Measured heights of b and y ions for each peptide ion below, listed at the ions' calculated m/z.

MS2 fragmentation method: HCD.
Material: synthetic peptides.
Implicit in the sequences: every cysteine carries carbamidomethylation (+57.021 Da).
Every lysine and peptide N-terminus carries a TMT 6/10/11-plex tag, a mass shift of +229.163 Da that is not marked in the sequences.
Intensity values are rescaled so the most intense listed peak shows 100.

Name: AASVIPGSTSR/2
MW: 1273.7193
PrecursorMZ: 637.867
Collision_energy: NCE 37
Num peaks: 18
175.1190 35 y1+
262.1510 9 y2+
301.2073 41 b1+
363.1987 2 y3+
372.2444 25 b2+
450.2307 2 y4+
459.2765 41 b3+
507.2521 4 y5+
558.3448 99 b4+
604.3049 54 y6+
671.4290 100 b5+
717.3890 18 y7+
816.4574 11 y8+
825.5032 6 b7+
903.4894 27 y9+
912.5352 4 b8+
974.5266 46 y10+
1013.5829 2 b9+

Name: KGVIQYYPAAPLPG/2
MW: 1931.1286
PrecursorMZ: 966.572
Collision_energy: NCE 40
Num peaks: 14
173.0921 100 y2+
286.1761 3 y3+
383.2289 2 y4+
587.4281 15 b1+
644.4496 12 b2+
655.8973 41 b7++
704.4236 2 b8++
739.9422 7 b9++
743.5180 23 b3+
856.6021 16 b4+
984.6606 31 b5+
1147.7240 16 b6+
1310.7872 9 b7+
1478.8772 2 b9+

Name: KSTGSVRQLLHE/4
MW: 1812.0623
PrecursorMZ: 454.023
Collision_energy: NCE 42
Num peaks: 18
148.0604 34 y1+
285.1194 41 y2+
294.2177 49 b1++
337.7337 4 b2++
388.2575 9 b3++
392.2485 100 b7+++
398.2034 2 y3+
416.7683 17 b4++
434.9347 70 b8+++
460.2843 46 b5++
472.6293 40 b9+++
509.8185 26 b6++
510.3240 29 b10+++
587.4281 9 b1+
587.8691 22 b7++
651.8983 8 b8++
708.4404 6 b9++
1226.6488 1 y11+

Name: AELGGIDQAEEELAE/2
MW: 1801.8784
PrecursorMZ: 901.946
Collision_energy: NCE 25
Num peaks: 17
148.0604 13 y1+
219.0975 22 y2+
301.2073 7 b1+
332.1816 18 y3+
430.2499 13 b2+
461.2242 7 y4+
590.2668 3 y5+
600.3555 13 b4+
657.3769 16 b5+
719.3094 1 y6+
770.4610 100 b6+
885.4879 42 b7+
1013.5465 66 b8+
1084.5836 63 b9+
1213.6262 42 b10+
1342.6688 10 b11+
1471.7114 13 b12+

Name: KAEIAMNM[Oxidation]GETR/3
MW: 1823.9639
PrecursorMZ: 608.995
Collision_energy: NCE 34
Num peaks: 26
175.1190 28 y1+
276.1666 100 y2+
294.2177 15 b1++
329.7362 11 b2++
394.2575 99 b3++
405.2092 1 y3+
427.6784 1 y7++
450.7996 44 b4++
462.2307 13 y4+
486.3181 60 b5++
551.8384 38 b6++
608.8599 57 b7++
658.4652 1 b2+
682.3776 7 b8++
710.8882 6 b9++
723.3090 4 y6+
775.4095 15 b10++
787.5078 4 b3+
825.9334 5 b11++
854.3495 3 y7+
900.5919 3 b4+
925.3866 5 y8+
971.6290 4 b5+
1038.4707 3 y9+
1102.6694 2 b6+
1216.7124 1 b7+